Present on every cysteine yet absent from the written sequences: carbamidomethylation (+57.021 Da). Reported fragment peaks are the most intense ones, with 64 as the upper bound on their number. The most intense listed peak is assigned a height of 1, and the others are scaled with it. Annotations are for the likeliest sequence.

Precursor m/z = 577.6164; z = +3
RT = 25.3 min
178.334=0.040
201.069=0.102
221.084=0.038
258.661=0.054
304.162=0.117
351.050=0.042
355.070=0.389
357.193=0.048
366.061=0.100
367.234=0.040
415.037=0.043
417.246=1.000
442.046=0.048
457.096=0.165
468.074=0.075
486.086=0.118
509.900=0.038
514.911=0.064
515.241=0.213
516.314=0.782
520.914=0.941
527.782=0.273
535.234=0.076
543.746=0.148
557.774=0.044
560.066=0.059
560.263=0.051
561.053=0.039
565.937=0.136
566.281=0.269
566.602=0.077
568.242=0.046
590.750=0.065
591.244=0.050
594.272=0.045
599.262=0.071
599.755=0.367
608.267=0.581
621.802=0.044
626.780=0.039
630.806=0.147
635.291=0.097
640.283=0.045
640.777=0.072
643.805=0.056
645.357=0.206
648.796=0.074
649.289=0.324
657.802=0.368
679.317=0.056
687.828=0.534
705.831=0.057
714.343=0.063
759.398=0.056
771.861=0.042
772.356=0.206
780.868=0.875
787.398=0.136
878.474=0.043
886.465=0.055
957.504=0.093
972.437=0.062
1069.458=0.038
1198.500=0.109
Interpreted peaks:
| m/z | ion |
|---|---|
| 304.162 | y2 |
| 417.246 | y3 |
| 516.314 | y4 |
| 258.661 | y4²⁺ |
| 645.357 | y5 |
| 759.398 | y6 |
| 566.281 | y9²⁺ |
| 630.806 | y10²⁺ |
| 687.828 | y11²⁺ |
| 780.868 | y12²⁺ |
| 520.914 | y12³⁺ |
| 357.193 | b3 |
| 972.437 | b8 |
| 543.746 | b9²⁺ |
| 608.267 | b10²⁺ |
| 657.802 | b11²⁺ |
| 714.343 | b12²⁺ |
| 557.774 | y9-NH3²⁺ |
| 621.802 | y10-H2O²⁺ |
| 679.317 | y11-NH3²⁺ |
| 771.861 | y12-H2O²⁺ |
| 772.356 | y12-NH3²⁺ |
| 1069.458 | b9-NH3 |
| 535.234 | b9-NH3²⁺ |
| 1198.500 | b10-NH3 |
| 599.262 | b10-H2O²⁺ |
| 599.755 | b10-NH3²⁺ |
| 648.796 | b11-H2O²⁺ |
| 649.289 | b11-NH3²⁺ |
| 705.831 | b12-NH3²⁺ |
Peptide: GLWNEDKENEVIER
Assignment confidence: almost certain
Modifications: none
Formula: C74H115N21O27
Intensity explained: 72%
Bonds covered: 9 of 13
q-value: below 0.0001
Organism: Staphylococcus aureus
Measured neutral mass: 1729.827 Da

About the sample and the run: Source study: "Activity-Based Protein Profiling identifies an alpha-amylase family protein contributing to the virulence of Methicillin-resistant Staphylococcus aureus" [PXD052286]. Sample from Staphylococcus aureus. The sample: strain: USA300 JE2; material: cells; medium: tryptic soy agar with 100 mM MgCl2; time: 24 h growth; extract: streptavidin enrichment of probe-labelled proteins. Digested with trypsin. The peptide ions were fragmented by CID; the mass spectrometer was LTQ Orbitrap.